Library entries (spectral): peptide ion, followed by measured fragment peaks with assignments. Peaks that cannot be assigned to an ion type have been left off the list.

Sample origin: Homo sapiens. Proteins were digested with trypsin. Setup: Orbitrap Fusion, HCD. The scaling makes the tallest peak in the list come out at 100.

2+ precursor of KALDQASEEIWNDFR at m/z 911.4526
120.082 [70] (F immonium)
157.135 [32] (int AL-CO)
159.093 [24] (W immonium)
175.120 [65] (y1)
185.129 [28] (int AL)
200.141 [29] (b2)
244.098 [27] (int DQ)
322.191 [100] (y2)
428.254 [43] (b4)
627.355 [38] (b6)
737.339 [27] (y5)
850.426 [31] (y6)
979.492 [53] (y7)
1195.555 [95] (y9)
1266.595 [51] (y10)
1394.652 [35] (y11)
1509.682 [53] (y12)
Match confidence: confident